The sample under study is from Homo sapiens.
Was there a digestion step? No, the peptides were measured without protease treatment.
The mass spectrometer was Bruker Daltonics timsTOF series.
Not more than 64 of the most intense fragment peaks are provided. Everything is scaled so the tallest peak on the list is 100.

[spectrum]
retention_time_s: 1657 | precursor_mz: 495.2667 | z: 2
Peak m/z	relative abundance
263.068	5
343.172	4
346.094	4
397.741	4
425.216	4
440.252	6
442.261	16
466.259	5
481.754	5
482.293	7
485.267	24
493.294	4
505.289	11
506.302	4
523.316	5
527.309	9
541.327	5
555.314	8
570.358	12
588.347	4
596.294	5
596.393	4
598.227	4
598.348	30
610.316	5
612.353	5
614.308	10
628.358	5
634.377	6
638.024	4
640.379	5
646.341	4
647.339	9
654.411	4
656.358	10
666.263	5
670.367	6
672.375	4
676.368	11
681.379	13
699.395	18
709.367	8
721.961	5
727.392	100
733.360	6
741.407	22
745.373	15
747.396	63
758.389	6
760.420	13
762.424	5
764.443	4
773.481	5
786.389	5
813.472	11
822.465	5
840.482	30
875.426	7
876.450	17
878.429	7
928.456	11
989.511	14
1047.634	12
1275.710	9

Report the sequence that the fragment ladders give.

Taking the precursor at m/z 495.2667 with its charge of 2+, we get a neutral mass of 988.519 Da.

y ions, from the C-terminus, starting at water plus a proton (19.018):
y ion 676.368: +657.350 = an unresolved gap
y ion 747.396: +71.028 = A
y ion 876.450: +129.054 = E
Taking the last y ion from MH+ leaves 113.08 = L/I

For the b series, read from the N-terminus and start from a proton (1.007):
b ion 442.261: +441.254 = an unresolved gap
b ion 541.327: +99.066 = V
b ion 656.358: +115.031 = D
b ion 727.392: +71.034 = A
b ion 840.482: +113.090 = L/I
From the final b ion to the whole peptide (MH+ minus water): 131.03 = M

Given the precursor mass, the b ion at 442.261 and the y ion at 676.368 break bonds that are 128.10 apart: K

LEAKVDALM matches; calculated mass 988.526 Da. The ladders do not distinguish L from I.

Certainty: confident
Peak assignments: 442.261 (b4) | 523.316 (b5-H2O) | 541.327 (b5) | 628.358 (a6) | 656.358 (b6) | 676.368 (y6) | 699.395 (a7) | 709.367 (b7-H2O) | 727.392 (b7) | 747.396 (y7) | 822.465 (b8-H2O) | 840.482 (b8) | 876.450 (y8)